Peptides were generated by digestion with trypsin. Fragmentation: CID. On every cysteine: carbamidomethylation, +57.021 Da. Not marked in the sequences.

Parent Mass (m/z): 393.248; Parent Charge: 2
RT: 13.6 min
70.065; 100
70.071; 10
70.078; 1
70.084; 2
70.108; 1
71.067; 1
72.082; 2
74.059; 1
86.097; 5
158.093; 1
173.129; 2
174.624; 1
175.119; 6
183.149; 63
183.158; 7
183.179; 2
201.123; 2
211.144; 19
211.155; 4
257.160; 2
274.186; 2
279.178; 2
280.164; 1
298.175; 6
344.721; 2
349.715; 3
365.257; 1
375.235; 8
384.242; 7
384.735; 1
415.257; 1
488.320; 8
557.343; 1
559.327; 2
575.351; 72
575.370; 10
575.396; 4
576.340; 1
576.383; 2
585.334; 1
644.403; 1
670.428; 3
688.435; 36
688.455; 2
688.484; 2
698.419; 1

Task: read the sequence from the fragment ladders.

The precursor at m/z 393.248, charge 2+, has a neutral mass of 784.481 Da.

Reading from the C-terminal end, the y series starts at water plus a proton (19.018):
y1 175.119: +156.101 = R
y2 274.186: +99.067 = V
y3 375.235: +101.049 = T
y4 488.320: +113.085 = L/I
y5 575.351: +87.031 = S
y6 688.435: +113.084 = L/I
Spacing between the final y ion and MH+: 97.05 = P

b ladder as read from the N-terminus, with a proton (1.007) as the base:
b2 211.144: +210.137 = a gap that may be L/I + P (this step gives no order)
b3 298.175: +87.031 = S

The peptide PLSITVR is the match, with a theoretical mass of 784.481 Da. Caveat: nothing in these steps tells L from I.

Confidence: 99%
Ion assignments:
70.065,immonium P
72.082,immonium V
74.059,immonium T
86.097,immonium L/I
158.093,y1-NH3
173.129,internal LS-CO
175.119,y1
183.149,a2
201.123,internal LS
211.144,b2
257.160,y2-NH3
274.186,y2
280.164,b3-H2O
298.175,b3
344.721,y6^2
375.235,y3
384.242,prec-H2O^2
384.735,prec-NH3^2
415.257,internal LSIT
488.320,y4
557.343,y5-H2O
575.351,y5
670.428,y6-H2O
688.435,y6